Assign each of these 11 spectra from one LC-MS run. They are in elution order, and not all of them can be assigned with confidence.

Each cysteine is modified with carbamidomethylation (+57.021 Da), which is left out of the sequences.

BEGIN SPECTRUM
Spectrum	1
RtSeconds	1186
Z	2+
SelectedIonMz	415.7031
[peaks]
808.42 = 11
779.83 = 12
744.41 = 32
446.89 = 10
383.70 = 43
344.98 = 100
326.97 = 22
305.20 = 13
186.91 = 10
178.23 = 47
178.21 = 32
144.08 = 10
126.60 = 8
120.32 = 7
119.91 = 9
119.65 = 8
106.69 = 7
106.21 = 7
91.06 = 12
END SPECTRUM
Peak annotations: none made
Plausible peptides: unknown

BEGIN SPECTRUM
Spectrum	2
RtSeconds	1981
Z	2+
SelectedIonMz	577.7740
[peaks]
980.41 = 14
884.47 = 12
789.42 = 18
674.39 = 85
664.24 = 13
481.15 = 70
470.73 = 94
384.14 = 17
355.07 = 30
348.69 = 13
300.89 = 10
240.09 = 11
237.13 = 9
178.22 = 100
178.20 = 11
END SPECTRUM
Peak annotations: none made
Plausible peptides: no peptide assigned

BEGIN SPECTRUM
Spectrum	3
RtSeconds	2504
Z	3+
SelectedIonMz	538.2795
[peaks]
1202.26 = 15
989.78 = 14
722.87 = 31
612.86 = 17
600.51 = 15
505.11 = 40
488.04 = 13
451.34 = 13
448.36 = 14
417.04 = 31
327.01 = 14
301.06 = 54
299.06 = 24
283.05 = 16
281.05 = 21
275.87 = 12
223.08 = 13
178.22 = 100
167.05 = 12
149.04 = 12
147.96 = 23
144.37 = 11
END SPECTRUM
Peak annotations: none made
Plausible peptides: unknown

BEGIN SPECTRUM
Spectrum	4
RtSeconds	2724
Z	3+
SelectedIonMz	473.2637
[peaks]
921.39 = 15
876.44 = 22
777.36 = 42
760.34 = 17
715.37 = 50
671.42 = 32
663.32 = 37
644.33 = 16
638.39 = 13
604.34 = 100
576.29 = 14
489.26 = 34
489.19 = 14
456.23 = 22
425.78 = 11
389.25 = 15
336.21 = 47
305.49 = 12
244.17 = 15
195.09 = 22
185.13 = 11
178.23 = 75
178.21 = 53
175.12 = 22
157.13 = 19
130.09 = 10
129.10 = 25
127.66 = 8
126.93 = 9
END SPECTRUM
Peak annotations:
  175.12 y1+
  389.25 y3+
  604.34 y5+
  644.33 b5+
  715.37 b6+
Plausible peptides:
1. K[GG]LSSNAVSQITR (confidence 90%)
Precursor mass error: +0.5 ppm

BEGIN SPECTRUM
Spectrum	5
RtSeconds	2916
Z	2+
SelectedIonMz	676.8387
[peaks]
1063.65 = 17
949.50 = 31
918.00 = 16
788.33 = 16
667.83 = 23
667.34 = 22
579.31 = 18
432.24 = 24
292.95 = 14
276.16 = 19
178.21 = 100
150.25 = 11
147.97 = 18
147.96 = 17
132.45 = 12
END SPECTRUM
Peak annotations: none made
Plausible peptides: unidentified

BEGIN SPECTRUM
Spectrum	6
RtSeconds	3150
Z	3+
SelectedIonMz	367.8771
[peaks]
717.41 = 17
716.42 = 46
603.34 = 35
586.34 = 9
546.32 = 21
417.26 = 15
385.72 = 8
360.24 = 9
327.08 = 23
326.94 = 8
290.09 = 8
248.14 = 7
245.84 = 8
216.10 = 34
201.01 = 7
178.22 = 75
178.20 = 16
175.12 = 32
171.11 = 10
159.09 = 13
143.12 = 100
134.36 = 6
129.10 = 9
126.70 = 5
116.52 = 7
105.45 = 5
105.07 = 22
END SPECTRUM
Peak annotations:
  143.12 a2+
  159.09 imm(W)
  171.11 b2+
  175.12 y1+
  216.10 int SQ
  417.26 y2+
  603.34 y3+
  716.42 y4+
Plausible peptides:
1. GISQLWK[GG]R (confidence 95%)
Precursor mass error: +0.4 ppm

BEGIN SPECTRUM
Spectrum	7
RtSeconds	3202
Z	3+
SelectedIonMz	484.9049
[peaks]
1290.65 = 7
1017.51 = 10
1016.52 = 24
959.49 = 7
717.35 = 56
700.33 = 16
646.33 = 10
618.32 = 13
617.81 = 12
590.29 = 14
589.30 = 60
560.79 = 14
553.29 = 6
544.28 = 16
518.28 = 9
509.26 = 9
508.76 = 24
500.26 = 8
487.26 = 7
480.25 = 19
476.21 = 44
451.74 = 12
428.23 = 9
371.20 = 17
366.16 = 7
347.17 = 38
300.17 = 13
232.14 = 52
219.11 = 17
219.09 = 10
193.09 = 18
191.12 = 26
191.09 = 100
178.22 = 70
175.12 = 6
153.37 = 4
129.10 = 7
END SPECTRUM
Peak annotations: none made
Plausible peptides: none found

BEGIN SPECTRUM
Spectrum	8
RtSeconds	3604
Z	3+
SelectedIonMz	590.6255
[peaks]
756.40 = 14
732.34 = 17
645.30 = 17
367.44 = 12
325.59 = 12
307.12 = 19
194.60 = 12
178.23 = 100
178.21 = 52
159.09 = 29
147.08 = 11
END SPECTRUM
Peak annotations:
  159.09 imm(W)
  645.30 y6+
  732.34 y7+
Plausible peptides:
1. K[GG]ASPPSGLWSPAYASH (confidence 60%)

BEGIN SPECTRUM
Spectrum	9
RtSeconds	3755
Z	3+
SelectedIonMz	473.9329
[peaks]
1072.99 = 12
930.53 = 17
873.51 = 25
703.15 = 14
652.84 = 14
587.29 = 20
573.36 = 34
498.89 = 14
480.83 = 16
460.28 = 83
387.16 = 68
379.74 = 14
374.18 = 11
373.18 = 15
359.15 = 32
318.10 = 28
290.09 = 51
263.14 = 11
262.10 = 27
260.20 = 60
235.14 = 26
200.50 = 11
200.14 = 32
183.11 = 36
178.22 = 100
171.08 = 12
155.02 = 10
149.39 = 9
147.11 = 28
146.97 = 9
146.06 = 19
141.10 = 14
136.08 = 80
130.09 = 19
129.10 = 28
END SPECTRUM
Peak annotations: none made
Plausible peptides: no peptide assigned

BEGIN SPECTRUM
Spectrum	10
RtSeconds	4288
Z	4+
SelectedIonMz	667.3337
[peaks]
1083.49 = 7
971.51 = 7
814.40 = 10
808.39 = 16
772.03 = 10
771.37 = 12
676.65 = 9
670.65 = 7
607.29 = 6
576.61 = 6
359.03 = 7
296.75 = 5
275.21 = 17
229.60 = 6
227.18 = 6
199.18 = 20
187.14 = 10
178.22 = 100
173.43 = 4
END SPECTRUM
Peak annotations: none made
Plausible peptides: no peptide assigned

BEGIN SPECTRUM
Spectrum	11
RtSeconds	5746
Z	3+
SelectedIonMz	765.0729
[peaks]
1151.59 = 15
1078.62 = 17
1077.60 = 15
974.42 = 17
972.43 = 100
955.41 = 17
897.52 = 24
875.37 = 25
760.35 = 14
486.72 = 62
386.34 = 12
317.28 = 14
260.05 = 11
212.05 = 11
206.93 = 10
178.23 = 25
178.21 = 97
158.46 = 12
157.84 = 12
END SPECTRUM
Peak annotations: none made
Plausible peptides: unassigned

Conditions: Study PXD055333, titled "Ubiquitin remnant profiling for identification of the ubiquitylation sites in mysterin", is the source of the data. Organism: Homo sapiens. The proteins had been digested by trypsin. Acquired on Orbitrap Fusion Lumos with HCD.